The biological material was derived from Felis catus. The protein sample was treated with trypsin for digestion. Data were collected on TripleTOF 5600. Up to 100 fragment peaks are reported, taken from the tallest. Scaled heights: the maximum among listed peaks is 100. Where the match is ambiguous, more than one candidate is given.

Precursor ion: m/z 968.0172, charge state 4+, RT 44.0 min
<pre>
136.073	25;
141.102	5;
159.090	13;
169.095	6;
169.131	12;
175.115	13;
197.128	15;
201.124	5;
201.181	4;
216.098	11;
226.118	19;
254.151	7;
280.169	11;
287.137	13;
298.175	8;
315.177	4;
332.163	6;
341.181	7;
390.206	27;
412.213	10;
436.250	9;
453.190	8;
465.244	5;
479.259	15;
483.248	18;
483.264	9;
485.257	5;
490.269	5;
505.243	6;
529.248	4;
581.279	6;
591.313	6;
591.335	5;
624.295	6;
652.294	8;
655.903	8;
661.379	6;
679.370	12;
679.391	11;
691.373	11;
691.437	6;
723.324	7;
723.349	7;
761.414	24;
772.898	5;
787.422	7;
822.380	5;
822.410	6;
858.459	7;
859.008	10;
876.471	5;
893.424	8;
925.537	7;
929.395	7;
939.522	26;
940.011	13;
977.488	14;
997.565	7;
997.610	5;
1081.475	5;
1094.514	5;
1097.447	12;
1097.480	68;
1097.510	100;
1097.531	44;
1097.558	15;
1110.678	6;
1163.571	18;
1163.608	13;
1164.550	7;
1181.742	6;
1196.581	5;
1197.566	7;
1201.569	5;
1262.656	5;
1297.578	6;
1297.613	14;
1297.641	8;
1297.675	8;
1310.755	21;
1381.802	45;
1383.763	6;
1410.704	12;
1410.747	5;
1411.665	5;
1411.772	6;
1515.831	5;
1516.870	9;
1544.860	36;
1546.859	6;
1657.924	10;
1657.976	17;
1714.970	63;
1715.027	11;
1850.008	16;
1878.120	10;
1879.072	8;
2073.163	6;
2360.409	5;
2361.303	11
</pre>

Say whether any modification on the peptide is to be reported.
Yes, this peptide carries an iTRAQ 8-plex tag on the N-terminus and an iTRAQ 8-plex tag on K2.

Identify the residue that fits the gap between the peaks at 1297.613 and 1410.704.
The match is leucine or isoleucine (L/I): gap 113.091, residue mass 113.084.

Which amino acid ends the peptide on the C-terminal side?
R, that is, arginine.

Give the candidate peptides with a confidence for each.
(itraq8)-MK(itraq8)EIAEAYLGYPVTNAVITVPAYFNDSQR 0.99

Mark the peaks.
136.07 [imm Y], 287.14 [internal-TNA], 298.18 [internal-PVT], 332.16 [internal-PAY], 390.21 [y3], 436.25 [b1], 505.24 [y4], 929.40 [y7], 939.52 [b11 2+], 997.61 [b3], 1097.51 [y9], 1097.56 [y20-H2O 2+], 1110.68 [b4], 1196.58 [y10], 1297.61 [y11], 1310.76 [b6], 1381.80 [b7], 1410.70 [y12], 1516.87 [a8], 1544.86 [b8], 1657.92 [b9], 1714.97 [b10]

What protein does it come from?
Heat shock protein family A (Hsp70) member 1B (LOC105260573, A0ABI7Y0D6), residues 127 to 155.